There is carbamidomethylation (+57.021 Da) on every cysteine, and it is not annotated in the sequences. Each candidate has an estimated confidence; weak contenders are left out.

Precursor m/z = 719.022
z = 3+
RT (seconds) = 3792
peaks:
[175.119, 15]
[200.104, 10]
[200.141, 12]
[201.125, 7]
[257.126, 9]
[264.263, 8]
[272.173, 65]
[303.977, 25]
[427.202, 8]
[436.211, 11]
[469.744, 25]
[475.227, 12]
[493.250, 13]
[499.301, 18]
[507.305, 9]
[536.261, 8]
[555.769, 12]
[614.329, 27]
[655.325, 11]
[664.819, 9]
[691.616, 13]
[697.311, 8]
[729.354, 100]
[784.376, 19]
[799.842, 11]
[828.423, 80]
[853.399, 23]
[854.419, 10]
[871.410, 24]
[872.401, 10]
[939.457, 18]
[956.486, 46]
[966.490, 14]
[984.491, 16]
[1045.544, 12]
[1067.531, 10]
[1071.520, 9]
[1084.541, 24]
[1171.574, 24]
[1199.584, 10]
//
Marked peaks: [(175.119, "y1"), (200.104, "int AQ"), (200.141, "a2"), (201.125, "int SL"), (257.126, "int GAQ"), (272.173, "y2"), (427.202, "b8-H2O(2+)"), (436.211, "b8(2+)"), (469.744, "y8-H2O(2+)"), (493.250, "b4"), (499.301, "y4"), (536.261, "b10(2+)"), (555.769, "b11-H2O(2+)"), (614.329, "y5"), (655.325, "b13-H2O(2+)"), (729.354, "y6"), (784.376, "b7"), (828.423, "y7"), (853.399, "b8-H2O"), (871.410, "b8"), (939.457, "y8-NH3"), (956.486, "y8"), (966.490, "b9-H2O"), (984.491, "b9"), (1071.520, "b10"), (1084.541, "y10"), (1171.574, "y11"), (1199.584, "b12")]
Ranking:
1. NLHQSGFSLSGAQVDDNIPR (confidence 0.99)
Explained intensity: 83%
Backbone bonds with an ion: 12 of 19
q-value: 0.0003
Protein match: Dihydropyrimidinase-related protein 2b isoform X1 (dpysl2b, A0AC58GKC7)
Position in protein: 604-623
Neutral mass: 2154.044 Da
Stretches of unproven order: N1-Q4, S5-F7, G11-A12, N17-I18

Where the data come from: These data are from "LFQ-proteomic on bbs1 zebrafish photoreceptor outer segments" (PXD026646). The biological source of the sample is Danio rerio. Sample conditions: material: photoreceptor outer segments (retina); genotype: wild type sibling; time: adult, 5 months; extract: sucrose gradient enriched outer segments. Proteolytic enzyme: trypsin. Which instrument and fragmentation? Q Exactive HF and HCD.